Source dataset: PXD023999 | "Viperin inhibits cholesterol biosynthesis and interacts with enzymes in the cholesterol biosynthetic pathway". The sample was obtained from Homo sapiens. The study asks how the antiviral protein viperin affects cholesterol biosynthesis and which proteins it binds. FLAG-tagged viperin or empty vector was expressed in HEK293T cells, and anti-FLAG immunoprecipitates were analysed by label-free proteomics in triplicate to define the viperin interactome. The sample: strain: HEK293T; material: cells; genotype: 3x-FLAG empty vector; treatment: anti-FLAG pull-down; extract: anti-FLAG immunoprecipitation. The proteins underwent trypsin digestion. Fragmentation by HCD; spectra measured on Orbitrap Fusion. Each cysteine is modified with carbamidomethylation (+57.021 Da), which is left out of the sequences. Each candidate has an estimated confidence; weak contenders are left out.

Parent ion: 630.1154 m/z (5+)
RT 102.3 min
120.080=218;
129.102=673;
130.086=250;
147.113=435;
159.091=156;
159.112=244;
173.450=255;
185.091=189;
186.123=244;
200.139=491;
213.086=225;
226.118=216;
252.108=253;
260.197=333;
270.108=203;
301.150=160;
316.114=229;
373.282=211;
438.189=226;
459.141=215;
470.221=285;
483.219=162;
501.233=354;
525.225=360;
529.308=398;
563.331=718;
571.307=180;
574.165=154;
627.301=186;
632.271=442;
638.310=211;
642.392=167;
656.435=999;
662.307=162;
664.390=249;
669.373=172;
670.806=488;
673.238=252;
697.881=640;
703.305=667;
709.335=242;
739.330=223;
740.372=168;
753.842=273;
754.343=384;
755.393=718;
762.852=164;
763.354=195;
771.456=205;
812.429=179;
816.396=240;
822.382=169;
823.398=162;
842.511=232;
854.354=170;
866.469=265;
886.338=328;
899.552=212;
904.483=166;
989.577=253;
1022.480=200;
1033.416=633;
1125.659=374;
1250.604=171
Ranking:
- GKDEAMAIGGHWSPSLDGPDPEKDPSVLIK | 0.99
Calculated monoisotopic mass: 3145.5390 Da
Intensity explained: 60%
Cleavages seen: 19 of 29
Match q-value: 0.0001
Protein's organism: Homo sapiens
Residues the ladder does not order: G1-K2, E4-A5, G9-W12, P14-S15, P19-D20, P21-E22, P25-V27
Fragment ions: 656.435 y6 | 563.331 y10++ | 755.393 y14++ | 129.102 y1-H2O | 703.305 b7 | 697.881 y13++ | 670.806 b13++ | 632.271 b6 | 147.113 y1 | 754.343 b15-NH3++ | 1125.659 y10 | 501.233 b5 | 260.197 y2 | 753.842 b15-H2O++ | 252.108 internal GGH | 130.086 y1-NH3 | 186.123 b2 | 816.396 b8 | 316.114 internal DEA | 438.189 internal GGHW | 213.086 internal PD | 899.552 y8 | 373.282 y3 | 771.456 y7 | 270.108 internal DGP | 763.354 b15++ M+1 | 185.091 internal SP | 627.301 b12++ | 669.373 y12++ | 762.852 b15++ | 483.219 b5-H2O | 301.150 b3 | 159.091 immonium W
Probable co-eluting peptide: KIEEAMDGSETPQLFTVLPEKR [z=4] - 529.308 y4 | 571.307 b5 | 642.392 y5 | 842.511 y7 | 989.577 y8